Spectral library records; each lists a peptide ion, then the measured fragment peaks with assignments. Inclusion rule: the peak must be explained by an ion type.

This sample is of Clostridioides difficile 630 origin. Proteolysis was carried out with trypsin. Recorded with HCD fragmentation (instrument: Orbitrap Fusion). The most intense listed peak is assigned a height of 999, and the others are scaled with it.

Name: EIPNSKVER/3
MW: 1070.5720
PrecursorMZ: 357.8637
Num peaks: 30
158.093 128 y1-NH3+
175.119 979 y1+
183.149 95 internal IP-CO
184.108 206 internal PN-CO
211.145 69 internal IP
212.103 357 internal PN
215.139 832 a2+
216.134 197 internal SK
225.125 55 b2-H2O+
257.653 141 y4-NH3++
266.164 113 y4++
286.152 67 y2-H2O+
287.135 91 y2-NH3+
299.135 57 internal PNS
300.678 71 y5-H2O++
304.161 454 y2+
309.682 186 y5++
366.704 155 y6++
386.206 59 y3-NH3+
403.230 918 y3+
406.718 60 y7-NH3++
415.229 121 y7++
429.247 87 internal NSKV
531.326 409 y4+
600.346 80 y5-H2O+
601.333 135 y5-NH3+
618.358 975 y5+
714.389 78 y6-H2O+
715.375 357 y6-NH3+
732.401 999 y6+
Certainty: 99%

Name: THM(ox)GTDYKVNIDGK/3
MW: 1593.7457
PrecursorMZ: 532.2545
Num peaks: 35
147.113 230 y1+
186.123 194 y2-H2O+
187.107 115 y2-NH3+
200.139 103 internal NI-CO
204.134 999 y2+
211.119 124 a2+
214.118 156 internal VN
221.104 114 b2-H2O+
222.087 155 b4++
228.135 98 internal NI
239.114 968 b2+
292.166 135 internal YK
319.161 365 y3+
322.152 124 b3-CH4SO+
386.151 125 b3+
387.228 84 y7++
421.137 124 internal M(ox)GTD
432.247 153 y4+
468.765 250 y8++
529.264 90 y5-NH3+
546.287 425 y5+
595.252 244 b6-CH4SO+
605.307 99 y11++
627.349 101 y6-H2O+
641.242 54 b6-H2O+
645.357 672 y6+
646.830 180 y12-CH4SO++
659.246 270 b6+
678.831 61 y12++
747.365 86 y13++
758.312 92 b7-CH4SO+
773.453 161 y7+
804.312 56 b7-H2O+
822.311 168 b7+
1051.556 67 y9+
Certainty: 99%

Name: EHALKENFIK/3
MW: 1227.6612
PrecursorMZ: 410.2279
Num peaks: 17
147.113 526 y1+
239.114 107 a2+
242.186 309 y2-H2O+
249.098 999 b2-H2O+
260.196 226 y2+
267.109 518 b2+
281.161 83 b5-H2O++
320.135 712 b3-H2O+
338.146 388 b3+
391.160 152 internal ENF
407.268 87 y3+
433.220 238 b4-H2O+
442.268 94 internal ALKE
521.307 106 y4+
561.315 107 b5-H2O+
650.351 213 y5+
690.356 88 b6-H2O+
Certainty: 99%